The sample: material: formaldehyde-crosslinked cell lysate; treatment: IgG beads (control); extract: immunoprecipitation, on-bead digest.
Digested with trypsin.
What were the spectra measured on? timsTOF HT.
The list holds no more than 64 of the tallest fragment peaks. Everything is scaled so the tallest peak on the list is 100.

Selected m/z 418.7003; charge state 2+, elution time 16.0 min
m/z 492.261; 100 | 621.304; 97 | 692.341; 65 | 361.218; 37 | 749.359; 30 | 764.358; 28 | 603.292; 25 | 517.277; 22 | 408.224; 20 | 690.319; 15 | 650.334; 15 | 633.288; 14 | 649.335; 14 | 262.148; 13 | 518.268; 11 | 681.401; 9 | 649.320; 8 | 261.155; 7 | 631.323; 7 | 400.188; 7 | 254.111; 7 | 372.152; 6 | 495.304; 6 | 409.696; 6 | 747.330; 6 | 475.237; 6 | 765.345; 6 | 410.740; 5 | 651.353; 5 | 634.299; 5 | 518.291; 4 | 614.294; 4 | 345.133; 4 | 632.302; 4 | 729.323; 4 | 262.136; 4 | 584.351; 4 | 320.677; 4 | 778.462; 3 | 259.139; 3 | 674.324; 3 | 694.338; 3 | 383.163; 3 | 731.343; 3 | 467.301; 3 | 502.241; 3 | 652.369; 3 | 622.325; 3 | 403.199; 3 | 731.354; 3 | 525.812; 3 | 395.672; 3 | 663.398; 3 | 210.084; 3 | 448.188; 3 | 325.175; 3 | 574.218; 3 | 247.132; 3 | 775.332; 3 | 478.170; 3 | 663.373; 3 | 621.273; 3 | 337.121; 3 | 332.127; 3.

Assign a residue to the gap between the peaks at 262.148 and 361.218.
With a residue mass of 99.068, valine (V) matches the gap of 99.070.

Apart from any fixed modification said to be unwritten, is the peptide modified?
Nope.

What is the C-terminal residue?
R, arginine.

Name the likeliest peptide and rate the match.
SGAEMVSR
Est. probability: 99%

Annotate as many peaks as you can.
y2 262.148
y3 361.218
y4 492.261
y5 621.304
y6 692.341
y7 749.359
y4-NH3 475.237
y5-H2O 603.292
y6-H2O 674.324
y7-H2O 731.354
parent-H2O++ 409.696
AEM internal 332.127

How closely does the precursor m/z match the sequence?
Error in ppm: +0.3 (calculated m/z 418.7002).

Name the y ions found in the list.
y2, y3, y4, y5, y6 and y7.